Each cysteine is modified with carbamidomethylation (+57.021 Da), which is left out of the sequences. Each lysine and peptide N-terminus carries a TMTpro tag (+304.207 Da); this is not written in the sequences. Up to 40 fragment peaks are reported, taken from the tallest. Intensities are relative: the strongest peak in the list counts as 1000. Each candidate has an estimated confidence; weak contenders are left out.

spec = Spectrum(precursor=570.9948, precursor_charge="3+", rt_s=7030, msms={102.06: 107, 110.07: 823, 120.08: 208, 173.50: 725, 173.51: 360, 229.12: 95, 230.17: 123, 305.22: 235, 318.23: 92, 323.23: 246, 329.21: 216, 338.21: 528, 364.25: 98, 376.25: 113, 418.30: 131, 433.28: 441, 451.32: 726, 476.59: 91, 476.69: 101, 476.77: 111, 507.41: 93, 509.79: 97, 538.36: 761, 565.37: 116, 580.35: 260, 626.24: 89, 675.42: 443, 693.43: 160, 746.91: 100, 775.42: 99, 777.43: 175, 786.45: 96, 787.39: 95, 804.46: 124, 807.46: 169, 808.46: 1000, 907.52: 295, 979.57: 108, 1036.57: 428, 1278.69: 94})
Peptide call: QFLDVEHSK
Estimated confidence: 99%
Chemical formula: C65[13C]14H125N15[15N]4O22
Monoisotopic mass: 1709.9598 Da
Matched intensity: 68%
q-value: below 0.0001
Protein match: Fatty acid synthase (Fasn, P19096)
Protein's organism: Mus musculus
Observed mass: 1709.963 Da
Order taken from the database: none
Peak annotations:
m/z 102.06: imm E
m/z 110.07: imm H
m/z 120.08: imm F
m/z 229.12: internal LD
m/z 305.22: cleaved tag
m/z 329.21: y3-H2O^2
m/z 338.21: y3^2
m/z 433.28: b1
m/z 451.32: y1
m/z 509.79: y6^2
m/z 538.36: y2
m/z 580.35: b2
m/z 675.42: y3
m/z 693.43: b3
m/z 786.45: y4-H2O
m/z 804.46: y4
m/z 808.46: b4
m/z 907.52: b5
m/z 1036.57: b6

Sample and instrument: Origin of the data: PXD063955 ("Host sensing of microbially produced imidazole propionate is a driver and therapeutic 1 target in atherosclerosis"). The sample was obtained from Mus musculus. The digesting enzyme was trypsin. The measurements used Orbitrap Fusion as the mass spectrometer and HCD for fragmentation.